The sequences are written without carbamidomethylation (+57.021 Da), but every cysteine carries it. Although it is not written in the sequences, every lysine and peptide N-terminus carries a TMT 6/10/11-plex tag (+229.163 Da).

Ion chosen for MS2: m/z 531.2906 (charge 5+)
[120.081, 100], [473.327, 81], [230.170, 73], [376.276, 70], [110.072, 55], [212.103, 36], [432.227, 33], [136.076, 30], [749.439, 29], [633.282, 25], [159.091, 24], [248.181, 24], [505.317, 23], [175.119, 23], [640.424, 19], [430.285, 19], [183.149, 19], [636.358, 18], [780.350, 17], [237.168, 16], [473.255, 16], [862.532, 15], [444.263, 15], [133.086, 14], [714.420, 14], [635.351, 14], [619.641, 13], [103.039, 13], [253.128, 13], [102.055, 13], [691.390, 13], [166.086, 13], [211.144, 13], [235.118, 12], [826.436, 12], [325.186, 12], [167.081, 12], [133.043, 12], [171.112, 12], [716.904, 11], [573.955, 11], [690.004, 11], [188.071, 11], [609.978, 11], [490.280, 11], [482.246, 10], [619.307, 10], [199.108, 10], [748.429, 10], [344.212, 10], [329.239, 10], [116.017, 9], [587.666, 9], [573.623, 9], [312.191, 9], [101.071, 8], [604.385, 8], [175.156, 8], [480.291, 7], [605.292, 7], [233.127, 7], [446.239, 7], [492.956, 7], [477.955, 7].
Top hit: NECFLTHKDDHPNLPK [0.98]
Modifications: only the fixed ones
Chemical formula: C109[13C]12H189N28[15N]3O33S
Error: +2.6 ppm
Backbone bonds with an ion: 8 of 15
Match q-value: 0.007
Neutral mass: 2651.417 Da
Identified fragments: y1 (376.276), y2 (473.327), y2(2+) (237.168), y6(3+) (312.191), b1 (344.212), b2 (473.255), b3 (633.282), b4 (780.350), b10(3+) (573.623), b11(3+) (619.307), a3 (605.292), int PNL (325.186), E immonium (102.055), H immonium (110.072), F immonium (120.081), C(cam) immonium (133.043), cleaved tag (230.170), b10(3+) M+1 (573.955), b11(3+) M+1 (619.641)

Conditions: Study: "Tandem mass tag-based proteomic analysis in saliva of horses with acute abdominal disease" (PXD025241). The biological material was derived from Equus caballus. Conditions of this sample: material: saliva; mixed conditions: acute abdominal disease and healthy horses with pooled internal standard. Proteins were digested with trypsin. Mass spectrometer: Q Exactive Plus.